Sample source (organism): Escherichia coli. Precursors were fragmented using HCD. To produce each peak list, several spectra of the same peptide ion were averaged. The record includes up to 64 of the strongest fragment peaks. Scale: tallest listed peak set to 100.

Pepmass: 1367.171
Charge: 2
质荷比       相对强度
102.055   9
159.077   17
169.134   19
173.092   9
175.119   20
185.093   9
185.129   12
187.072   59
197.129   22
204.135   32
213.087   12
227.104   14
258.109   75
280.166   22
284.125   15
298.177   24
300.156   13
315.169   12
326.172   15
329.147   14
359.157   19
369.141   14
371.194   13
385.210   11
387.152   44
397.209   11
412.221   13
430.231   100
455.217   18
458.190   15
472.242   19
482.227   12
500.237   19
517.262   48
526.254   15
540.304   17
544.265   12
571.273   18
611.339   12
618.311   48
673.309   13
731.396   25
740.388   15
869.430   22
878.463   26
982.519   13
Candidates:
* GEAELASTDPVTIEAEELFITSPEGK (very likely, 90%)
Mods: none; Chemical formula: C119H189N27O46; Theoretical neutral mass: 2732.3280 Da; Bond coverage: 11 of 25; Protein's organism: Escherichia coli
Peaks accounted for: 204.135 -> y(2)+ | 430.231 -> y(4)+ | 517.262 -> y(5)+ | 618.311 -> y(6)+ | 731.396 -> y(7)+ | 878.463 -> y(8)+ | 187.072 -> b(2)+ | 258.109 -> b(3)+ | 387.152 -> b(4)+ | 500.237 -> b(5)+ | 571.273 -> b(6)+ | 315.169 -> y(3)-H2O+ | 412.221 -> y(4)-H2O+ | 369.141 -> b(4)-H2O+ | 482.227 -> b(5)-H2O+ | 159.077 -> a(2)+ | 359.157 -> a(4)+ | 472.242 -> a(5)+ | 169.134 -> int(PV-CO) | 185.093 -> int(SP) | 185.129 -> int(LA) | 197.129 -> int(PV) | 213.087 -> int(DP) | 227.104 -> int(PE) | 280.166 -> int(PVT-H2O) | 284.125 -> int(PEG) | 298.177 -> int(PVT) | 385.210 -> int(AELA) | 540.304 -> int(PVTIE) | 611.339 -> int(PVTIEA) | 102.055 -> E immonium